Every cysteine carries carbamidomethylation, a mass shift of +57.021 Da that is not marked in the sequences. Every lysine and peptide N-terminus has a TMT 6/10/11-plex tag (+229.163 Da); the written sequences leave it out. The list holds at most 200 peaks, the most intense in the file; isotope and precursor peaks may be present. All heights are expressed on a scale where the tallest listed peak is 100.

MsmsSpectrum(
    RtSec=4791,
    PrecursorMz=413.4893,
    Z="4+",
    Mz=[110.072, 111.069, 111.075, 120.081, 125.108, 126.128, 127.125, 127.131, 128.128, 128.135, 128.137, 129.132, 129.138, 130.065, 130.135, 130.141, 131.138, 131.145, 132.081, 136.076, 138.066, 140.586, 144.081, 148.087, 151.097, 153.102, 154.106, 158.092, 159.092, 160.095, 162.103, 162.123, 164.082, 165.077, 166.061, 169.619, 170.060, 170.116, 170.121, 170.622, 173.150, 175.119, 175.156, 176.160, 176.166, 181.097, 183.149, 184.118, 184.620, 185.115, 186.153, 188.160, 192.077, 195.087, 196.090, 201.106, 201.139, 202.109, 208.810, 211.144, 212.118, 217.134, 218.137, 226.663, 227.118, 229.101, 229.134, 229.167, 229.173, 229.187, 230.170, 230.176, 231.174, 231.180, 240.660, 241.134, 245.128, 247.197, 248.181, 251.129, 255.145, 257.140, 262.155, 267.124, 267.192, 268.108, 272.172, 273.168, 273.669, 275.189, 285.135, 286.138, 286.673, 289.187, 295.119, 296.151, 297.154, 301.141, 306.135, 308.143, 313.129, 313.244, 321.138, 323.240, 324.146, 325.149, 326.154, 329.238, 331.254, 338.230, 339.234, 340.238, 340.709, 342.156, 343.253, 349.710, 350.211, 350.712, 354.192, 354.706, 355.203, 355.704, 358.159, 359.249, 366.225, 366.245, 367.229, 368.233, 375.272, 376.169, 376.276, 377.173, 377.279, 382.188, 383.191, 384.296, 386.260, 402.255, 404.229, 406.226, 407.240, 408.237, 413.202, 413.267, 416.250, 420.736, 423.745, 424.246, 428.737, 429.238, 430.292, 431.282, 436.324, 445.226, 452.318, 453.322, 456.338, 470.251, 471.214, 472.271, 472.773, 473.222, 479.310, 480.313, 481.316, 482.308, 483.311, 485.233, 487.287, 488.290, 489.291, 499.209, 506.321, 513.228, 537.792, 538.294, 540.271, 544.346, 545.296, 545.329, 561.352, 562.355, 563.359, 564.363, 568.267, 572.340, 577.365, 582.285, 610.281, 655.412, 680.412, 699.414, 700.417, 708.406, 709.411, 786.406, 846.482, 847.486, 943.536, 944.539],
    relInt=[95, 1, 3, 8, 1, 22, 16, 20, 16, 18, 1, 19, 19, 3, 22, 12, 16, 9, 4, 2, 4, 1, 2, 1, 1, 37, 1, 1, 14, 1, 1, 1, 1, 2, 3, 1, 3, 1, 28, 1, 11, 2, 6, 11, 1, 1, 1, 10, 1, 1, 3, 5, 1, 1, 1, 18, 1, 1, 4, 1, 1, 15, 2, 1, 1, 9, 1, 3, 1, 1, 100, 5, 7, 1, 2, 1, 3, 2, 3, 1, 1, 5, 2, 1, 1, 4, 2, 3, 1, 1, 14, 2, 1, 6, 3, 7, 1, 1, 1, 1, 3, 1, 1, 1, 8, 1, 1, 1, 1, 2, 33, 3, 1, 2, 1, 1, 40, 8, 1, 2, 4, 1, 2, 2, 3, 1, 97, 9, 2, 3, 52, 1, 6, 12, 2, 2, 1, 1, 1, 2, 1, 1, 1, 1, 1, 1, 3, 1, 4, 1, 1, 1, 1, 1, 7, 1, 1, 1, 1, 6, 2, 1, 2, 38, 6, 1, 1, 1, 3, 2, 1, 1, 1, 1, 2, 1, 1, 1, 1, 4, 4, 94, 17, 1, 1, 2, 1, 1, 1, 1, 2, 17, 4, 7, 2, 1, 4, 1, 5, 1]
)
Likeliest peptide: HLPMPFHWK
Assignment confidence: 0.99
PTMs: only the fixed ones; Monoisotopic mass: 1649.9270 Da; Precursor mass error: +0.7 ppm; Source protein: Signal transducer and activator of transcription 6 (STAT6, P42226); Protein positions: 116-124; Measured neutral mass: 1649.928 Da; Residues the ladder does not order: none
Annotated peaks: 110.072: H immonium, 111.075: H immonium isotope, 120.081: F immonium, 126.128: reporter ion, 127.125: reporter ion, 127.131: reporter ion, 128.128: reporter ion, 128.135: reporter ion, 128.137: reporter ion, 129.132: reporter ion, 129.138: reporter ion, 130.135: reporter ion, 130.141: reporter ion, 131.138: reporter ion, 131.145: reporter ion, 159.092: W immonium, 160.095: W immonium isotope, 183.149: int LP-CO, 184.118: b1++, 184.620: b1++ isotope, 201.106: int PM-CO, 202.109: int PM-CO isotope, 211.144: int LP, 217.134: int PF-CO, 218.137: int PF-CO isotope, 229.101: int PM, 230.170: tag ion, 231.174: tag ion isotope, 240.660: b2++, 245.128: int PF, 257.140: int FH-CO, 273.168: y2-NH3++, 273.669: y2-NH3++ isotope, 285.135: int FH, 286.138: int FH isotope, 289.187: b3++, 296.151: int HW-CO, 297.154: int HW-CO isotope, 324.146: int HW, 325.149: int HW isotope, 326.154: int PMP, 339.234: a1, 340.238: a1 isotope, 350.211: y3++, 350.712: y3++ isotope, 354.706: b4++, 359.249: y1-NH3, 367.229: b1, 368.233: b1 isotope, 376.169: int MPF, 376.276: y1, 377.173: int MPF isotope, 377.279: y1 isotope, 382.188: int PFH, 383.191: int PFH isotope, 423.745: y4++, 424.246: y4++ isotope, 452.318: a2, 453.322: a2 isotope, 471.214: int FHW, 472.271: y5++, 472.773: y5++ isotope, 473.222: int PMPF, 480.313: b2, 481.316: b2 isotope, 513.228: int MPFH, 537.792: y6++, 538.294: y6++ isotope, 544.346: y2-H2O, 545.296: b7++, 545.329: y2-NH3, 562.355: y2, 563.359: y2 isotope, 564.363: y2 2nd isotope, 568.267: int PFHW, 577.365: b3, 610.281: int PMPFH, 680.412: a4, 699.414: y3, 700.417: y3 isotope, 708.406: b4, 709.411: b4 isotope, 846.482: y4, 847.486: y4 isotope, 943.536: y5, 944.539: y5 isotope

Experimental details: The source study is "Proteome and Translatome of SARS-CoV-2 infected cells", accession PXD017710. The sample analysed here came from Homo sapiens. Sample details: run type: fraction series; material: cells; fraction: 8. Protease used: trypsin. Spectra from Q Exactive HF, fragmentation method HCD.